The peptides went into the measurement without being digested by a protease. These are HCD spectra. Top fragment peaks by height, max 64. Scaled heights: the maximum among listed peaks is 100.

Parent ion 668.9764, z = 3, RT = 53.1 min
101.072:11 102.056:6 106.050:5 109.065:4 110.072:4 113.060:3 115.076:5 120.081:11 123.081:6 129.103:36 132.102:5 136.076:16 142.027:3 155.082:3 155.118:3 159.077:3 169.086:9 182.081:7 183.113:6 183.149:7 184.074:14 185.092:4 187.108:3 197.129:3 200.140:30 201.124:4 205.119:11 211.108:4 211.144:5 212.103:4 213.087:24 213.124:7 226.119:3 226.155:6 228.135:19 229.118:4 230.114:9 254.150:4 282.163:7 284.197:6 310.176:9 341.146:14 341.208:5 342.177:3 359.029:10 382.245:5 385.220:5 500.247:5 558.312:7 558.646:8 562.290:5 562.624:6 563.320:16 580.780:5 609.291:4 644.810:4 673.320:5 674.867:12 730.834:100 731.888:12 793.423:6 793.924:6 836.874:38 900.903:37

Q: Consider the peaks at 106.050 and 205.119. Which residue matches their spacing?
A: The observed gap, 99.069, agrees with the residue mass of valine (V), 99.068.

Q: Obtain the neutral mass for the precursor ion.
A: Using (m/z − 1.00728) × 3, the mass is 2003.907 Da.

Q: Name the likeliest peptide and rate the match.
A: RLDDRMPFEGAGDPDQVS
Probability correct: 99%

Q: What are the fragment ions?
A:
imm Q: 101.072
imm E: 102.056
y1: 106.050
imm F: 120.081
y2-H2O: 187.108
y2: 205.119
internal-PDQ: 341.146
b3: 385.220
b4: 500.247
b9²⁺: 580.780
b10²⁺: 609.291
b11²⁺: 644.810
b12²⁺: 673.320
b13²⁺: 730.834
b15²⁺: 836.874
b16²⁺: 900.903

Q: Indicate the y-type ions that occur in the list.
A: y1 and y2.

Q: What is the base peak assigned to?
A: That peak, m/z 730.834, is b13²⁺: the first 13 residues (RLDDRMPFEGAGD), charge 2+.